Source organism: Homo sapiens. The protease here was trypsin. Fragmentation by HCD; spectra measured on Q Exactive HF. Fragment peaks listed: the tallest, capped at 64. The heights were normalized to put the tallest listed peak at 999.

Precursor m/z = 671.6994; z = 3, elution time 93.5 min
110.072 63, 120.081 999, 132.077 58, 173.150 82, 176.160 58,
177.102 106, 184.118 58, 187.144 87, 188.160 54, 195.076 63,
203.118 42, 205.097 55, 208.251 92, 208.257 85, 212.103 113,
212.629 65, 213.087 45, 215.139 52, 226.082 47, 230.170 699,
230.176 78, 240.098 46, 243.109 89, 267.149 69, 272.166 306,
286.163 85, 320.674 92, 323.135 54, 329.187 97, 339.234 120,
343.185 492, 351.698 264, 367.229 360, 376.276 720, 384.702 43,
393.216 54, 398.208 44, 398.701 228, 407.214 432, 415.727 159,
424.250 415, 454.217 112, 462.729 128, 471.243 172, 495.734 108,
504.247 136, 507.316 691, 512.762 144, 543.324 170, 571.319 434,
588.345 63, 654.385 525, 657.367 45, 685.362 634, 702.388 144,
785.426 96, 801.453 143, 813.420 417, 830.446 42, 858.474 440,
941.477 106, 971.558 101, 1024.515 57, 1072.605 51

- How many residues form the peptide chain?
  It has 13 residues.

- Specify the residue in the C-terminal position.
  The residue is lysine (K).

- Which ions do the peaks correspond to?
  immonium H 110.072, immonium F 120.081, internal-GF-CO 177.102, b(1)++ 184.118, internal-TL-CO 187.144, internal-GF 205.097, b(2)++ 212.629, internal-TL 215.139, intact tag 230.170, internal-NQ 243.109, b(3)++ 286.163, a(1)+ 339.234, b(4)++ 343.185, b(1)+ 367.229, y(1)+ 376.276, b(5)-H2O++ 398.208, b(5)-NH3++ 398.701, b(5)++ 407.214, b(2)+ 424.250, b(6)-NH3++ 462.729, b(6)++ 471.243, y(2)+ 507.316, b(7)-H2O++ 512.762, a(3)+ 543.324, b(3)+ 571.319, y(3)+ 654.385, a(4)+ 657.367, b(4)+ 685.362, a(5)+ 785.426, y(4)+ 801.453, b(5)+ 813.420, y(5)+ 858.474, b(6)+ 941.477, y(6)+ 971.558, b(7)-H2O+ 1024.515, y(7)+ 1072.605

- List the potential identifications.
  (+229.16)-HGFNQQTLGFFMK(+229.16)
Assignment confidence: very strong, 99%
Runners-up: none

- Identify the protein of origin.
  CAAX prenyl protease 1 homolog (ZMPSTE24, O75844), residues 153 to 165.

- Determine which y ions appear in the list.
  y1, y2, y3, y4, y5, y6 and y7.